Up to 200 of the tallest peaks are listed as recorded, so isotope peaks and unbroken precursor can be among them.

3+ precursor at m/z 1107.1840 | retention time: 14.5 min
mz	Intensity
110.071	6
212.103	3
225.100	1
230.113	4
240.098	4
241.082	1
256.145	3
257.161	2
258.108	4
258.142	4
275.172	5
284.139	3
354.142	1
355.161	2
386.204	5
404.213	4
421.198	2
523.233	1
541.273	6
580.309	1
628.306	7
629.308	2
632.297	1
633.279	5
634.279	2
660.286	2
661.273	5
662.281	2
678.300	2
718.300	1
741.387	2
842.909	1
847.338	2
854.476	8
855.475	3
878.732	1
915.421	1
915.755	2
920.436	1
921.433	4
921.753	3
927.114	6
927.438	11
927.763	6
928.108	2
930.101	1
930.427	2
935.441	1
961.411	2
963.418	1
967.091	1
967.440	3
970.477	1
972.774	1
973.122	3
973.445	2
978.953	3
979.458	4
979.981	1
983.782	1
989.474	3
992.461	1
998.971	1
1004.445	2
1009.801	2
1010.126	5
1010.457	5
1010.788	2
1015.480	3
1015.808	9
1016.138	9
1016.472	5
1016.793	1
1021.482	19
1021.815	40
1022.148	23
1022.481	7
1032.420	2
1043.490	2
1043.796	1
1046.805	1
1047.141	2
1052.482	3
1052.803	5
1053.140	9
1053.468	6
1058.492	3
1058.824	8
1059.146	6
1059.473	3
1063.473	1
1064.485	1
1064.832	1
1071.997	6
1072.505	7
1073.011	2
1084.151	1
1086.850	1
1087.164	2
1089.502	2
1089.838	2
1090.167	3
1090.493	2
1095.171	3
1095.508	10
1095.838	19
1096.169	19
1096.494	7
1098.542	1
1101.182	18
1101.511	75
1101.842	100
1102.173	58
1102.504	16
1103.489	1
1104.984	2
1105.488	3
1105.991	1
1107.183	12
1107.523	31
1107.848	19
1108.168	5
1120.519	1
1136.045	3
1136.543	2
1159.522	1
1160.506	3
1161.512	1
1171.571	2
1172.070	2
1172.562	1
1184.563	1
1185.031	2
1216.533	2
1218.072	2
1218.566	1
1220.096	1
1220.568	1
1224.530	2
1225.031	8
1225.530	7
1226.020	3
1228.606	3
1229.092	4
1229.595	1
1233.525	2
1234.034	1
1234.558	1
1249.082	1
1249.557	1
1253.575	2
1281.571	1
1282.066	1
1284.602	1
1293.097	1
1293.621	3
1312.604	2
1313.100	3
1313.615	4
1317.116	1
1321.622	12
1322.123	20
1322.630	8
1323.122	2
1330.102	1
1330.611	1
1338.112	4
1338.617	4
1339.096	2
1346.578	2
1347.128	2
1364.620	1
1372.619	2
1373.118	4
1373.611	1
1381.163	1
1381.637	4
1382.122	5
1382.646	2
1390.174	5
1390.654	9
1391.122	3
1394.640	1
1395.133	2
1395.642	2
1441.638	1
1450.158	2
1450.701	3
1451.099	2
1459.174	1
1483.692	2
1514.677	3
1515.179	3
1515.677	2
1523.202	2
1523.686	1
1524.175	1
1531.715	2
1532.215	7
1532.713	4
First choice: QEPWHGENAKGESGQSTNREQDLLSHEQK [high]
Formula: C137H211N45O52 | Monoisotopic mass: 3318.5250 Da | Error: +1.6 ppm | Backbone bonds with an ion: 16 of 28 | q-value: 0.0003 | Order not shown by the fragments: Q1-E2, W4-H5, E12-Q15, S16-D22, Q28-K29
Peak identities:
275.17  y2
404.21  y3
541.27  y4
628.31  y5
741.39  y6
854.48  y7
842.91  y14^2+
1043.49  y18^2+
1072.00  y19^2+
1136.05  y20^2+
1171.57  y21^2+
1228.61  y22^2+
1293.10  y23^2+
1321.62  y24^2+
1531.72  y27^2+
1021.48  y27^3+
258.11  b2
355.16  b3
678.30  b5
1234.56  b11
1233.53  b22^2+
1523.20  b27^2+
257.16  y2-H2O
258.14  y2-NH3
386.20  y3-H2O
1284.60  y23-NH3^2+
1312.60  y24-H2O^2+
1381.16  y25-H2O^2+
240.10  b2-H2O
241.08  b2-NH3
523.23  b4-H2O
660.29  b5-H2O
661.27  b5-NH3
718.30  b6-NH3
847.34  b7-NH3
1032.42  b9-NH3
1159.52  b10-H2O
1160.51  b10-NH3
1216.53  b11-H2O
1346.58  b12-NH3
1103.49  b20-NH3^2+
1224.53  b22-H2O^2+
1225.03  b22-NH3^2+
1281.57  b23-NH3^2+
1338.11  b24-NH3^2+
1381.64  b25-NH3^2+
1450.16  b26-NH3^2+
1514.68  b27-NH3^2+
230.11  a2
1101.18  prec-H2O^3+
1101.51  prec-NH3^3+
1107.18  prec^3+
225.10  internal SH
256.15  internal PW-CO
284.14  internal PW
354.14  internal SHE
421.20  internal PWH
110.07  imm(H)
629.31  y5 iso1
662.28  b5-NH3 iso1
855.48  y7 iso1
1021.82  y27^3+ iso1
1022.15  y27^3+ iso2
1022.48  y27^3+ iso3
1072.51  y19^2+ iso1
1073.01  y19^2+ iso2
1101.84  prec-NH3^3+ iso1
1102.17  prec-NH3^3+ iso2
1102.50  prec-NH3^3+ iso3
1107.52  prec^3+ iso1
1107.85  prec^3+ iso2
1136.54  y20^2+ iso1
1161.51  b10-NH3 iso1
1172.07  y21^2+ iso1
1172.56  y21^2+ iso2
1225.53  b22-NH3^2+ iso1
1234.03  b22^2+ iso1
1282.07  b23-NH3^2+ iso1
1313.10  y24-H2O^2+ iso1
1322.12  y24^2+ iso1
1322.63  y24^2+ iso2
1323.12  y24^2+ iso3
1338.62  b24-NH3^2+ iso1
1515.18  b27-NH3^2+ iso1
1515.68  b27-NH3^2+ iso2
1532.22  y27^2+ iso1
1532.71  y27^2+ iso2

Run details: Sampled organism(s): Homo sapiens. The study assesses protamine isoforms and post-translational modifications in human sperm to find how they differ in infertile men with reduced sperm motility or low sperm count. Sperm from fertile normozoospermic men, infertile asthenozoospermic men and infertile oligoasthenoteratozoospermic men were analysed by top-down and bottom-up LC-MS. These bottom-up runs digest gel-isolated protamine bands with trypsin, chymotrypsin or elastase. The protease used was trypsin. Tandem mass spectra were obtained on Orbitrap Fusion Lumos.